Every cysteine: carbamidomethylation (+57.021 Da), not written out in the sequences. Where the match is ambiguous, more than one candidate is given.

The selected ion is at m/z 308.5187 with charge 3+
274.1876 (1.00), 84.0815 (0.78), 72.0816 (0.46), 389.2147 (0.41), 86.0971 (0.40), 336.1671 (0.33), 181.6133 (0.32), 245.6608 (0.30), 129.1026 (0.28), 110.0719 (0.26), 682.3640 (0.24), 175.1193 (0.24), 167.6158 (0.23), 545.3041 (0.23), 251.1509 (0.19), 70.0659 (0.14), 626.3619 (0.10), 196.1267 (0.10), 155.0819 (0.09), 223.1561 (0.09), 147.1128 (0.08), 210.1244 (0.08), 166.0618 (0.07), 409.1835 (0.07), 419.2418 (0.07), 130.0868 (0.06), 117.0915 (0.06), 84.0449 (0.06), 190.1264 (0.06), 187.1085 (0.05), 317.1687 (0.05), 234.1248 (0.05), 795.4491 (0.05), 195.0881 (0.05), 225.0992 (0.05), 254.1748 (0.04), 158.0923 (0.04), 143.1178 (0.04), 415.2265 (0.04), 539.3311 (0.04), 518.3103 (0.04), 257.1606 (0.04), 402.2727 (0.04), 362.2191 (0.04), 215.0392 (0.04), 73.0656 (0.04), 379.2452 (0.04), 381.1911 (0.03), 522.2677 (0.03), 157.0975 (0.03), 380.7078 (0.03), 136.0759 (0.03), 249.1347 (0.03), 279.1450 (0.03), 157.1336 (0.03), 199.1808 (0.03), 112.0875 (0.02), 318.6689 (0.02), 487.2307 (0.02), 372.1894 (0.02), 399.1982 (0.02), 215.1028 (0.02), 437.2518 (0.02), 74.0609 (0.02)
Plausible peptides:
#1 KLHGVDVR | very strong
Modified residues: none; Formula: C40H70N14O11; Precursor mass error: -0.6 ppm; Intensity explained: 71%; Backbone bonds with an ion: 6 of 7; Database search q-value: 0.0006; Protein: Uncharacterized protein (SMACR_08935, A0A8S8ZPW9); Measured neutral mass: 922.534 Da; Order not shown by the fragments: G4-V5
Fragment ions: 274.1876: y2, 84.0815: K-NH3 immonium, 72.0816: V immonium, 389.2147: y3, 86.0971: L/I immonium, 181.6133: b3-NH3(2+), 129.1026: internal GV-CO, 110.0719: H immonium, 682.3640: y6, 175.1193: y1, 545.3041: y5, 251.1509: internal LH, 223.1561: internal LH-CO, 210.1244: b4-NH3(2+), 409.1835: internal HGVD, 419.2418: b4-NH3, 190.1264: b3(2+), 187.1085: internal VD-CO, 317.1687: b6-NH3(2+), 795.4491: y7, 195.0881: internal HG, 158.0923: y1-NH3, 518.3103: b5-NH3, 257.1606: y2-NH3, 362.2191: b3-NH3, 379.2452: b3, 157.0975: internal GV, 112.0875: R-NH3 immonium, 372.1894: y3-NH3, 215.1028: internal VD

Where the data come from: The biological source of the sample is Sordaria macrospora. The sample: material: mycelium; medium: Sordaria Westergaard's medium with 50 nM biotin and 40 mg/L arginine; time: 4 days growth; treatment: biotin boost 10 µM, 30 min; extract: biotin affinity purification (Strep-Tactin). Proteins were digested with trypsin. Recorded on Q Exactive HF. Fragment peaks have been charge-reduced to 1+ wherever their charge could be determined.